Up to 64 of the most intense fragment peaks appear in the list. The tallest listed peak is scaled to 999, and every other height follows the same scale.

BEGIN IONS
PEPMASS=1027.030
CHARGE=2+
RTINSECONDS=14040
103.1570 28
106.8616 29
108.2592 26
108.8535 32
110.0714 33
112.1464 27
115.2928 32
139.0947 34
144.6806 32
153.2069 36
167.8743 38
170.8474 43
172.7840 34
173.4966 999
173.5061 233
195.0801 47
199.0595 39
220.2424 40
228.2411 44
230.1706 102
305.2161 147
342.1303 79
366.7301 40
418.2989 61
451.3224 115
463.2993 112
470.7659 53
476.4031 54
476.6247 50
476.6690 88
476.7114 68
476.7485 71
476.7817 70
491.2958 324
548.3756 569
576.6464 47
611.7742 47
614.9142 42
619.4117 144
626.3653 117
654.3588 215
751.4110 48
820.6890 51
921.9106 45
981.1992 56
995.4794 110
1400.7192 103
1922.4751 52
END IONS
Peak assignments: y1 = 451.32 | y2 = 548.38 | y3 = 619.41 | b1 = 491.30 | b2 = 654.36 | b3 = 751.41 | b5 = 995.48 | a1 = 463.30 | a2 = 626.37 | int PED = 342.13 | tag ion = 305.22
Best candidate: (tmtpro)-WYPEDYEFAPK(tmtpro)
How sure: 0.99
Could also be: none
Molecular formula: C87[13C]14H139N15[15N]4O26 | Calculated mass: 2052.0490 Da | Bonds covered: 7 of 10 | Source protein: Oligoribonuclease, mitochondrial (Rexo2, Q9D8S4) | Organism: Mus musculus | Observed mass: 2052.045 Da | Residues the ladder does not order: E4-D5, Y6-F8

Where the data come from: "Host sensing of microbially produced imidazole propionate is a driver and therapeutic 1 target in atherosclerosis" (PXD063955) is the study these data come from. Species of origin: Mus musculus. The digestion used trypsin. Acquisition details: instrument Orbitrap Fusion, fragmentation HCD.